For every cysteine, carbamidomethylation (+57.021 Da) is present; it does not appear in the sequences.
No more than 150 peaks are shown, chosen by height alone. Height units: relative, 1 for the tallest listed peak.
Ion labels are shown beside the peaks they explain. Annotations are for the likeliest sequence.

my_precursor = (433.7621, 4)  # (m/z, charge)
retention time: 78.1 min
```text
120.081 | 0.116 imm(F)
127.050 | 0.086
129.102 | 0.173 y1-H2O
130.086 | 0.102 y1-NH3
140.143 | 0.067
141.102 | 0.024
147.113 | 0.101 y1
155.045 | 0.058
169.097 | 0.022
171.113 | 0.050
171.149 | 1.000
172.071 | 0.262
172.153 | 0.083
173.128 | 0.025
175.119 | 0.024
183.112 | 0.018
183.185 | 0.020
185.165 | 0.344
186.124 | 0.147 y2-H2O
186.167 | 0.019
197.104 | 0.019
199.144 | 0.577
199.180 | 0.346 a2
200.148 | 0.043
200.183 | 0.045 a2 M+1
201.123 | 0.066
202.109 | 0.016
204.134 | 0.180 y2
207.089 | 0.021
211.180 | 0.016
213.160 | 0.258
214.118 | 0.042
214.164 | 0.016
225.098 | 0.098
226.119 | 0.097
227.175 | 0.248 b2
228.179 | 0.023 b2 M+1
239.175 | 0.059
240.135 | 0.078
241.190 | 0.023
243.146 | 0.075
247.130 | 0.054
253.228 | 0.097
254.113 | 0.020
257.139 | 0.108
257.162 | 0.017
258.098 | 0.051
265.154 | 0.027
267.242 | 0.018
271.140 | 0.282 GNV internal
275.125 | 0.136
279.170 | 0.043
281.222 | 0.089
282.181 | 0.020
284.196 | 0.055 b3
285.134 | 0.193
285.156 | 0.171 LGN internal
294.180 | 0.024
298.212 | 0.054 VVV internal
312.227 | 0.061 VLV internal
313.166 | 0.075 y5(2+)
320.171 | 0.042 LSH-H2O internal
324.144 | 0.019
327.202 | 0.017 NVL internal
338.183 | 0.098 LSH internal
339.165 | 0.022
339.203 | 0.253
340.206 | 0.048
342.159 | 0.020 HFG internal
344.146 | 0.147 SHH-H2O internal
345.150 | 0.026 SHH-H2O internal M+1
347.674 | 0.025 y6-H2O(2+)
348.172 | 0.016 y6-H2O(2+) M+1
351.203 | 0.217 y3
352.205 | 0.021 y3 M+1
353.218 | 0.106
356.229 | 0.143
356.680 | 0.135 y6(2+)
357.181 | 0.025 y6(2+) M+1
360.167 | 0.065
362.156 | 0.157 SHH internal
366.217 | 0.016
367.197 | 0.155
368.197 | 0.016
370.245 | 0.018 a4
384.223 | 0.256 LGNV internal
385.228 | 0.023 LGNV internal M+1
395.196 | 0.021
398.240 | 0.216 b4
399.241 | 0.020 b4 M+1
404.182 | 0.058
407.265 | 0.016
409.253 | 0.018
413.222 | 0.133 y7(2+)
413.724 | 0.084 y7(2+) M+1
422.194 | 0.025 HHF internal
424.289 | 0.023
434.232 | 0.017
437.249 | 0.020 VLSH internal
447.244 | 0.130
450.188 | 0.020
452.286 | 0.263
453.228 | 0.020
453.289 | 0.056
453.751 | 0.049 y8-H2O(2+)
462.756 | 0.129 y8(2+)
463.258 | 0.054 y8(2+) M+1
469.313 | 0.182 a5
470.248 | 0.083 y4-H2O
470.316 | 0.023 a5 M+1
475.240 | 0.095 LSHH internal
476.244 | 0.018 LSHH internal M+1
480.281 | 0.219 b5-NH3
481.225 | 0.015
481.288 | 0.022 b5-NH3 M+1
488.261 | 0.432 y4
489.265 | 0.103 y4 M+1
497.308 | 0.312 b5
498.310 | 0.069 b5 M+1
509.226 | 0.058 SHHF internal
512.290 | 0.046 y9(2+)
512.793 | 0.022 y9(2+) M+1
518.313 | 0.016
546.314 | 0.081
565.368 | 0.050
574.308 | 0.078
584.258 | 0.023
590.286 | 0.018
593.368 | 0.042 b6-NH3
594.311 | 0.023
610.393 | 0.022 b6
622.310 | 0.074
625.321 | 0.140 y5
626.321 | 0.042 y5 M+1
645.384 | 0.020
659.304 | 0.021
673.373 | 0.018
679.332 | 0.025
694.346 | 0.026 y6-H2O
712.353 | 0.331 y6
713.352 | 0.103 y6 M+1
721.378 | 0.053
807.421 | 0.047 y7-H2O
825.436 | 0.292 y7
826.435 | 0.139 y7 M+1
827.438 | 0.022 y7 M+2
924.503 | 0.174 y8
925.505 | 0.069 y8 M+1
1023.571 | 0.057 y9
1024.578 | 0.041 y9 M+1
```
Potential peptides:
1) LLGNVLVVVLSHHFGK, very high, 99%
PTMs: none
Precursor mass error: -0.2 ppm
Intensity explained: 53%
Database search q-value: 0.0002
Measured neutral mass: 1731.019 Da

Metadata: Protease for the digest: trypsin. Data acquired on Q Exactive.